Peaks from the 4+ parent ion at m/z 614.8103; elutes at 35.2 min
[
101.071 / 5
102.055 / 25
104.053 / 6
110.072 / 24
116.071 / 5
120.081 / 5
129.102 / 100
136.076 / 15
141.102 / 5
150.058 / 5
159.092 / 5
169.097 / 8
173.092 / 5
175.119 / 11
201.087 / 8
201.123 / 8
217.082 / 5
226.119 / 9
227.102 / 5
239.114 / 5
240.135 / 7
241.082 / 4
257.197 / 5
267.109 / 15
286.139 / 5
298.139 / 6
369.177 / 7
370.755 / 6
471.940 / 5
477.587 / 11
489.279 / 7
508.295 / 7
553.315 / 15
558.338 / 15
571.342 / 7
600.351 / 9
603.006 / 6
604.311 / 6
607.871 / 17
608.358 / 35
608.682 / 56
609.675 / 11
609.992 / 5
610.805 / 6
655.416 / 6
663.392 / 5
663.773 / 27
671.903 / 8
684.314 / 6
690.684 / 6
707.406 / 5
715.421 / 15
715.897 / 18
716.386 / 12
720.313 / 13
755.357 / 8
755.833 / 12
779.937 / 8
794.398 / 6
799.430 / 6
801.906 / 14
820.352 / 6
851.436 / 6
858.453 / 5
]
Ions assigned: 175.119 y1 +R | 489.279 y4 +KAD | 604.311 y5 +D | 477.587 y11^3 | 801.906 y13^2 +GD | 851.436 y14^2 +V | 690.684 y18^3 | 684.314 b6 | 755.357 b7 +A | 240.135 b2-H2O | 369.177 b3-H2O | 102.055 imm. E | 159.092 imm. W
Interpretation: KEEPAEAVGDWRKNIEDKADR
P(correct): 90%
Calculated monoisotopic mass: 2455.2092 Da | Explained intensity: 16% | Cleavages seen: 8 of 20 | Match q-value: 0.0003 | Protein match: Troponin I (B9VJM2) | Position in protein: 144-164 | Measured neutral mass: 2455.212 Da

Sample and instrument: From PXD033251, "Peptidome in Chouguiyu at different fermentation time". Species: Siniperca chuatsi. Experimental condition: material: fermented fish (Chouguiyu); treatment: spontaneous fermentation; time: 8 days fermentation; extract: peptide extract (0.01 M HCl, ethanol deproteinised). The workflow contained no protease digestion step. Mass spectrometer Q Exactive HF, fragmentation HCD.